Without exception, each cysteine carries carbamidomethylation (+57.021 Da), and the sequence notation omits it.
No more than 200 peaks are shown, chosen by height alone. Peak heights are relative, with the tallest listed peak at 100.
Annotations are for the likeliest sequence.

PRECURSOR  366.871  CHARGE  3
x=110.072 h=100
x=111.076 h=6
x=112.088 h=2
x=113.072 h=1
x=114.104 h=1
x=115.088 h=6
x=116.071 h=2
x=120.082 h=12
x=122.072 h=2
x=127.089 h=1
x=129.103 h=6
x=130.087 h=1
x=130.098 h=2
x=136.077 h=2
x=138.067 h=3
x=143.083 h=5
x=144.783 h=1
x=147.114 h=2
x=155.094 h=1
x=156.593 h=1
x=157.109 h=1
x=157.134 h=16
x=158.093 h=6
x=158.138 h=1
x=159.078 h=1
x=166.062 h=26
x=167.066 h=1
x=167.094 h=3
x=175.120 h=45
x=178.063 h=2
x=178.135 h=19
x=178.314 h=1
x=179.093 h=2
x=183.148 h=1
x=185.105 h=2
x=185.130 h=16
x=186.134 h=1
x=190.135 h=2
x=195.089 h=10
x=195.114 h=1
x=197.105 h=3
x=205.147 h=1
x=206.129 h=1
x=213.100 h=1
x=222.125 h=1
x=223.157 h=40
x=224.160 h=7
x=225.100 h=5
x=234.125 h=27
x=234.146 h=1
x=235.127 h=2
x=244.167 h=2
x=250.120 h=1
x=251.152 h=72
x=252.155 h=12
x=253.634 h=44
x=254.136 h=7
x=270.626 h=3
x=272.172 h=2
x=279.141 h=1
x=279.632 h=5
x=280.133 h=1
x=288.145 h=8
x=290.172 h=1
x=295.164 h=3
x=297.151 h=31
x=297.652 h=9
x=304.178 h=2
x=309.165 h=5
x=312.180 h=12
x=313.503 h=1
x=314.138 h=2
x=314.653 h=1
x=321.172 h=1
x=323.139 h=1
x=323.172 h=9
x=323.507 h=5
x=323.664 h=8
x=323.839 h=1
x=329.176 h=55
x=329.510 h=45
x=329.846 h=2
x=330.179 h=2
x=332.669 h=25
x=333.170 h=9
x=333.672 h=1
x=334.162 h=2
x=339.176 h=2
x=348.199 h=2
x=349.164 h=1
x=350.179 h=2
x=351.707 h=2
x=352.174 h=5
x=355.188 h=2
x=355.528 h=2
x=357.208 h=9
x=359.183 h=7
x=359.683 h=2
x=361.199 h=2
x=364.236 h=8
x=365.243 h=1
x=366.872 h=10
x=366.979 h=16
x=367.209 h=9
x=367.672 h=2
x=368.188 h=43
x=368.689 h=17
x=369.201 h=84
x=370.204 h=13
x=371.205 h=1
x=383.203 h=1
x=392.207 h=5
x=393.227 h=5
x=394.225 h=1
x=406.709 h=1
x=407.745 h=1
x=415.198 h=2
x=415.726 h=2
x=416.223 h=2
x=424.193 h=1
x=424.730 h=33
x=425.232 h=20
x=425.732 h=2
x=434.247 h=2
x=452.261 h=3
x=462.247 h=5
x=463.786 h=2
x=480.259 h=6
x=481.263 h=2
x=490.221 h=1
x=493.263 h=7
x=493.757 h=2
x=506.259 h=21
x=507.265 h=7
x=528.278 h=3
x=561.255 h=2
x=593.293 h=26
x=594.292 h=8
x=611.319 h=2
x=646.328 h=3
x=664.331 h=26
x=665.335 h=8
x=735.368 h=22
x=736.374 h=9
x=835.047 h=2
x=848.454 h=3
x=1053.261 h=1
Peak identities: y1 175.12, y2 312.18, y2++ 156.59, y3 369.20, y3++ 185.11, y4 506.26, y4++ 253.63, y5 593.29, y5++ 297.15, y6 664.33, y6++ 332.67, y7 735.37, y8 848.45, y8++ 424.73, y9++ 493.26, y9+++ 329.18, b2 251.15, b3 364.24, y1-H2O 157.11, y1-NH3 158.09, y3-NH3 352.17, y5-H2O++ 288.15, y6-H2O++ 323.66, y7-H2O++ 359.18, y8-H2O++ 415.73, a2 223.16, prec-NH3+++ 361.20, prec+++ 366.87, internal-AA-CO 115.09, internal-AA 143.08, internal-LA-CO 157.13, internal-AS 159.08, internal-HG-CO 167.09, internal-LA 185.13, internal-HG 195.09, internal-SH-CO 197.11, internal-SH 225.10, internal-HLAA 393.23, immonium H 110.07, immonium R-NH3 112.09, immonium H iso1 111.08, internal-LA-CO iso1 158.14, internal-LA iso1 186.13, a2 iso1 224.16, b2 iso1 252.16, y4++ iso1 254.14, y5++ iso1 297.65, y9+++ iso1 329.51, y9+++ iso2 329.85, y9+++ iso3 330.18, y6++ iso1 333.17, y6++ iso2 333.67, y7-H2O++ iso1 359.68, b3 iso1 365.24, prec+++ iso1 367.21, y3 iso1 370.20, y3 iso2 371.21, y8++ iso1 425.23, y8++ iso2 425.73, y4 iso1 507.27, y5 iso1 594.29, y6 iso1 665.34, y7 iso1 736.37
Match: LHLAASHGHR (0.99)
Modifications: none
Chemical formula: C47H75N19O12
Calculated monoisotopic mass: 1097.5843 Da
Matched intensity: 74%

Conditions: The sample derives from Homo sapiens. Fragmentation method: HCD.